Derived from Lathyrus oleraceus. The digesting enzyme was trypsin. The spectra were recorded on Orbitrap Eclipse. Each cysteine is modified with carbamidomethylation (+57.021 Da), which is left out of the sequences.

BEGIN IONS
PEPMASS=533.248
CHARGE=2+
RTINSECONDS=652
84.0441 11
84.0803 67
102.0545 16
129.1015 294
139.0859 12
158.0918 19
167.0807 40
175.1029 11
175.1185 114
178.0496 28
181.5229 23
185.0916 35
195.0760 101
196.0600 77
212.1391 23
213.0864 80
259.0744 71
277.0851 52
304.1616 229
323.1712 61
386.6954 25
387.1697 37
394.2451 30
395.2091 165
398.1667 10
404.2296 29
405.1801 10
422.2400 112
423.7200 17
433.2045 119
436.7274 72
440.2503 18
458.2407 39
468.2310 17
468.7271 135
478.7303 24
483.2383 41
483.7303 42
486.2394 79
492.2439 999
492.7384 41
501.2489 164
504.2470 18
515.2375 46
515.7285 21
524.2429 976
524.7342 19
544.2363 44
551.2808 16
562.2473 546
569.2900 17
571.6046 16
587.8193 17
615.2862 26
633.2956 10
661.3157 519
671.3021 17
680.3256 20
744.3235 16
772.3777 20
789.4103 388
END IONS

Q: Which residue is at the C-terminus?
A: Residue: arginine (R).

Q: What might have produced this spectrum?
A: EM[Oxidation]KVEEER (confidence 99%)

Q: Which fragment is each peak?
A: [(84.0441, "imm E-H2O"), (84.0803, "imm K-NH3"), (102.0545, "a1"), (158.0918, "y1-NH3"), (175.1185, "y1"), (213.0864, "b2-CH4SO"), (259.0744, "b2-H2O"), (277.0851, "b2"), (304.1616, "y2"), (386.6954, "y6-NH3++"), (387.1697, "b3-H2O"), (395.2091, "y6++"), (405.1801, "b3"), (433.2045, "y3"), (436.7274, "y7-CH4SO++"), (440.2503, "b4-CH4SO"), (468.7271, "y7++"), (486.2394, "b4-H2O"), (501.2489, "prec-CH4SO++"), (504.2470, "b4"), (524.2429, "prec-H2O++"), (524.7342, "prec-NH3++"), (544.2363, "y4-H2O"), (562.2473, "y4"), (569.2900, "b5-CH4SO"), (615.2862, "b5-H2O"), (633.2956, "b5"), (661.3157, "y5"), (744.3235, "b6-H2O"), (772.3777, "y6-NH3"), (789.4103, "y6")]

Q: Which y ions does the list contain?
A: y1, y2, y3, y4, y5, y6 and y7.